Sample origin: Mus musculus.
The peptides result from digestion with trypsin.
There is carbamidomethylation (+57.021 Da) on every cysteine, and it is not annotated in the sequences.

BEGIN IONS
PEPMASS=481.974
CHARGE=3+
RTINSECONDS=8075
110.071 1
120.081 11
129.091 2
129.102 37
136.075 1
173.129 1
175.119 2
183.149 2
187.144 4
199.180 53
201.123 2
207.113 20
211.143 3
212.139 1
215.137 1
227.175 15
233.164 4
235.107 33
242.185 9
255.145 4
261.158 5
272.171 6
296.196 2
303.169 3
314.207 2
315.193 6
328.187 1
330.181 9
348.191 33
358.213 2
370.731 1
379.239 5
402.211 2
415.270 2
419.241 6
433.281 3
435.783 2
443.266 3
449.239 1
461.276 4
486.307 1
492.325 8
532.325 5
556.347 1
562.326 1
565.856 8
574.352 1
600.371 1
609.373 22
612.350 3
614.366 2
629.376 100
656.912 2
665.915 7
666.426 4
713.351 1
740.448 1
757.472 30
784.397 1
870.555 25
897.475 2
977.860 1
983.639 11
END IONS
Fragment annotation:
| m/z | ion |
|---|---|
| 175.119 | y1 +R |
| 272.171 | y2 +P |
| 419.241 | y3 +F |
| 532.325 | y4 +L |
| 629.376 | y5 +P |
| 315.193 | y5++ |
| 757.472 | y6 +K |
| 379.239 | y6++ |
| 870.555 | y7 +L |
| 435.783 | y7++ |
| 983.639 | y8 +L |
| 492.325 | y8++ |
| 565.856 | y9++ +F |
| 609.373 | y10++ +S |
| 665.915 | y11++ +L |
| 227.175 | b2 +LL |
| 314.207 | b3 +S |
| 461.276 | b4 +F |
| 255.145 | y2-NH3 |
| 402.211 | y3-NH3 |
| 612.350 | y5-NH3 |
| 740.448 | y6-NH3 |
| 600.371 | y10-H2O++ |
| 656.912 | y11-H2O++ |
| 296.196 | b3-H2O |
| 443.266 | b4-H2O |
| 556.347 | b5-H2O |
| 199.180 | a2 |
| 433.281 | a4 |
| 173.129 | internal LS-CO |
| 183.149 | internal PL-CO |
| 201.123 | internal LS |
| 207.113 | internal SF-CO |
| 211.143 | internal PL |
| 233.164 | internal FL-CO |
| 235.107 | internal SF |
| 242.185 | internal LK |
| 261.158 | internal FL |
| 330.181 | internal LSF-H2O |
| 348.191 | internal LSF |
| 358.213 | internal PLF |
| 486.307 | internal KPLF |
| 120.081 | immonium F |
ID: LLSFLLKPLFPR
ID confidence: almost certain, 99%
Elemental formula: C73H118N16O14
Calculated mass: 1442.9013 Da
Explained intensity: 87%
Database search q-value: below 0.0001
Source protein: Fatty-acid amide hydrolase 1 (Faah, O08914)
Protein positions: 417-428
Taxon: Mus musculus
Order not fixed by the main ion series: none